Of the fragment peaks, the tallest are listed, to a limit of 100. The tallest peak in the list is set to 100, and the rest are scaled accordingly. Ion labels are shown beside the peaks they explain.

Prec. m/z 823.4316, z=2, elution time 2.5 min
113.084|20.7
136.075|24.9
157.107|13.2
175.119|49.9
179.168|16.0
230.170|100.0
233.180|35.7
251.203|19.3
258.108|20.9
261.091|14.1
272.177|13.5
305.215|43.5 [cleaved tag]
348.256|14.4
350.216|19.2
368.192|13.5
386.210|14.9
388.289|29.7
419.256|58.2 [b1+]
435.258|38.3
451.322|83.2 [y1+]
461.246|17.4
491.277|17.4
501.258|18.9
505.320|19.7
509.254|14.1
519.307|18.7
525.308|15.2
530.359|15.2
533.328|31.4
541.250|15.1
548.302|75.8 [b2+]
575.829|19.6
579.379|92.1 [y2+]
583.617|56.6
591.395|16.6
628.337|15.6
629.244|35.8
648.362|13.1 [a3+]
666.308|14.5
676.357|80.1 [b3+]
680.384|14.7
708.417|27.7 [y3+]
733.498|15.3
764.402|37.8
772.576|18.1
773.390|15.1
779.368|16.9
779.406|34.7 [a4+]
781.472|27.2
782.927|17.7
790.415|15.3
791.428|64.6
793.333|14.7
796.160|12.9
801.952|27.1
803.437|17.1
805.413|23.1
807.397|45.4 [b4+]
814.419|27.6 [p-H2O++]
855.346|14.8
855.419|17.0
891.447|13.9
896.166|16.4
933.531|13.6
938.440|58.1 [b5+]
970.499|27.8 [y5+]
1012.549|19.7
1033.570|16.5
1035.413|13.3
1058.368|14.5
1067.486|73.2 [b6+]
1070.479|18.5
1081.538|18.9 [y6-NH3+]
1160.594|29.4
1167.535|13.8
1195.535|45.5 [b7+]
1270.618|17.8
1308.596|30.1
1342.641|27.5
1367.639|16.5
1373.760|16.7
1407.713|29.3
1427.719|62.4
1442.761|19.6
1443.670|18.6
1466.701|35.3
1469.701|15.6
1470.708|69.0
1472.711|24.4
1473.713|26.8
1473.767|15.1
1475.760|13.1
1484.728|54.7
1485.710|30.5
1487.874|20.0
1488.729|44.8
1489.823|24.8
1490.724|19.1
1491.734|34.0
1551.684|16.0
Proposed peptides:
  [TMTpro]-NEQMMEQK[TMTpro] (almost certain, 99%)
Modified residues: a TMTpro tag on the N-terminus and a TMTpro tag on K8 | Molecular formula: C56[13C]14H118N14[15N]4O22S2 | Calculated mass: 1644.8461 Da | Precursor mass error: +1.6 ppm | Explained intensity: 28% | Bond coverage: 7 of 7 | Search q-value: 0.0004 | Source protein: Guanylate-binding protein 1 (GBP1, P32455) | Taxon: Homo sapiens | Precursor neutral mass: 1644.849 Da

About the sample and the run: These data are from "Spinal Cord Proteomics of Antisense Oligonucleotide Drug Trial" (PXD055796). The analysed material came from Homo sapiens. Experimental condition: run type: fraction series; material: spinal cord tissue; extract: high-pH reversed-phase peptide fraction; fraction: 60. Enzymatic digestion was performed using trypsin. Instrument used: Orbitrap Astral. Fragmentation used: HCD.